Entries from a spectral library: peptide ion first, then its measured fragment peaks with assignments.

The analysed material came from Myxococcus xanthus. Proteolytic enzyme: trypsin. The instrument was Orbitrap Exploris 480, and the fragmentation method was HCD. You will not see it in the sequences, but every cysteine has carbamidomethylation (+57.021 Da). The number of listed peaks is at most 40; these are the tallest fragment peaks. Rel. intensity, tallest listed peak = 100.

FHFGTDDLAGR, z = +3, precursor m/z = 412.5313
251.151[5]
254.150[29]
255.147[7]
257.140[4] = a(2)
268.109[10]
272.173[6]
272.637[4]
285.134[37] = b(2)
286.143[9]
299.687[12]
301.142[8]
303.178[100] = y(3)
303.222[4]
327.701[5]
339.186[5]
363.219[7]
370.149[6]
390.741[4]
400.759[7]
403.737[11]
416.263[19] = y(4)
432.200[11] = b(3)
433.212[4]
444.948[4]
472.289[14]
518.189[4]
531.288[10] = y(5)
536.201[8]
555.320[4]
564.350[20]
571.358[42]
572.261[4] = b(5)-18
590.275[5] = b(5)
598.370[14]
649.337[5]
673.263[4]
695.392[28]
705.302[7] = b(6)
802.322[4] = b(7)-18
820.325[30] = b(7)
Chance of being right: 99%

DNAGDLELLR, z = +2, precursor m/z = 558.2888
253.093[5]
256.093[6]
284.087[7] = b(3)-17
288.202[12] = y(2)
295.104[5]
301.114[8] = b(3)
303.214[7]
313.113[13]
327.131[7]
341.107[14] = b(4)-17
364.233[5]
401.286[20] = y(3)
414.250[7]
438.125[5]
445.237[16]
456.133[11] = b(5)-17
530.332[34] = y(4)
531.328[7]
540.289[6]
540.766[6]
546.300[12]
549.781[7]
622.821[6]
631.330[40]
643.414[55] = y(5)
659.385[19]
660.341[5]
715.857[16]
724.370[27]
752.397[5]
758.439[37] = y(6)
788.419[10]
815.462[100] = y(7)
817.449[5]
822.445[21]
886.500[57] = y(8)
889.464[6]
935.528[6]
1011.521[7]
1050.560[9]
Chance of being right: 99%

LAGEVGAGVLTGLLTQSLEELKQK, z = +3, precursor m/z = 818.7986
257.162[9] = y(2)-18
258.109[14] = AGE internal
258.144[6] = y(2)-17
275.172[6] = y(2)
285.156[10] = VGAG internal
286.139[13] = GEV internal
343.199[16] = a(4)
353.184[5] = b(4)-18
357.177[11] = AGEV internal
371.192[35] = b(4)
403.268[8] = y(3)
425.241[8]
442.265[15] = a(5)
470.262[12] = b(5)
485.239[6]
516.349[6] = y(4)
744.425[5]
774.423[6]
794.453[12] = y(14)(2+)
794.951[17] = y(14)(2+) isotope
850.994[25] = y(15)(2+)
900.530[10] = y(16)(2+)
929.039[33] = y(17)(2+)
964.557[18] = y(18)(2+)
974.564[15] = y(8)
975.552[8]
984.061[8] = y(19)-18(2+)
993.067[72] = y(19)(2+)
993.568[100] = y(19)(2+) isotope
1042.608[41] = y(20)(2+)
1102.611[8] = y(9)
1135.640[23] = y(22)(2+)
1171.147[8] = y(23)(2+)
1171.671[8]
1203.653[28] = y(10)
1316.732[20] = y(11)
1486.855[20] = y(13)
1587.894[14] = y(14)
1588.913[17]
1700.973[9] = y(15)
Chance of being right: 99%

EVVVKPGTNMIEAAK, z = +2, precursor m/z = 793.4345
282.182[2]
289.188[5] = y(3)
310.177[12] = b(3)-18
327.240[2] = VVK internal
328.187[49] = b(3)
381.248[3]
399.261[5] = a(4)
409.244[2] = b(4)-18
418.230[4] = y(4)
427.256[12] = b(4)
428.266[2]
501.214[2] = PGTNM internal
516.263[5] = y(10)(2+)
531.312[2] = y(5)
580.310[15] = y(11)(2+)
614.297[3] = PGTNMI internal
629.845[5] = y(12)(2+)
679.380[8] = y(13)(2+)
728.916[2] = y(14)(2+)
729.378[2]
730.358[3]
731.351[2]
743.341[4]
776.401[2] = y(7)
784.428[12] = precursor-18(2+)
801.395[2]
814.373[3]
871.432[2]
885.413[4]
934.459[4] = y(9)
942.469[2]
1013.507[3] = y(10)-18
1031.518[100] = y(10)
1055.549[2] = b(10)
1141.603[2] = y(11)-18
1159.614[20] = y(11)
1258.679[9] = y(12)
1357.748[2] = y(13)
1368.717[2] = b(13)
1439.761[2] = b(14)
Chance of being right: 99%